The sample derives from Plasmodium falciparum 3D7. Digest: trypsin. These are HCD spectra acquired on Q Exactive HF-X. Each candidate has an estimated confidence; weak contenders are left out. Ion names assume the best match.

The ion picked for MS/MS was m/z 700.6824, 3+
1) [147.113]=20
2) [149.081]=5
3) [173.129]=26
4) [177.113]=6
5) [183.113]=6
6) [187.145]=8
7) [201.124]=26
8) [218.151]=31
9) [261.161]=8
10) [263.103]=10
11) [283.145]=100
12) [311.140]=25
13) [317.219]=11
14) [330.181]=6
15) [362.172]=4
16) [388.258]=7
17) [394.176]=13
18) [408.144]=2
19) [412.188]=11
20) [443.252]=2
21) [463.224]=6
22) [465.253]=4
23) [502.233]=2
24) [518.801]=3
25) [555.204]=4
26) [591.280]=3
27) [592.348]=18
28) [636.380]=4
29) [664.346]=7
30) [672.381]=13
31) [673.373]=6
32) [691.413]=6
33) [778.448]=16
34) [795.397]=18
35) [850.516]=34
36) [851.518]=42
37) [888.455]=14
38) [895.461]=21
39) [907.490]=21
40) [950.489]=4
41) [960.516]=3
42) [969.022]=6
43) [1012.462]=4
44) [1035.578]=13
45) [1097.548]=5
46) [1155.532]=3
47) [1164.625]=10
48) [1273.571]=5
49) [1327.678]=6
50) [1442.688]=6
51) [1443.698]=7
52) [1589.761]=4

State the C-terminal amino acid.
Lysine, K.

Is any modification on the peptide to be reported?
No modifications to list.

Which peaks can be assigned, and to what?
147.113 y1; 201.124 y2-NH3; 218.151 y2; 263.103 internal FD; 283.145 a2; 311.140 b2; 317.219 y3; 362.172 internal VFD; 388.258 y4; 394.176 b3-H2O; 408.144 internal DYE; 412.188 b3; 592.348 y6; 664.346 y12(2+); 691.413 y7; 778.448 y8; 795.397 y14(2+); 895.461 y16(2+); 907.490 y9; 1035.578 y10; 1164.625 y11; 1327.678 y12; 1589.761 y14

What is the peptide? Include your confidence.
YFTVFDYEKESVGFAVAK (0.99)

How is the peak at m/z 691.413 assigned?
That's y7 at m/z 691.413, in other words the last 7 residues (VGFAVAK), charge 1+.

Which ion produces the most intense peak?
m/z 283.145 represents a2, namely the first 2 residues (YF), charge 1+, minus CO.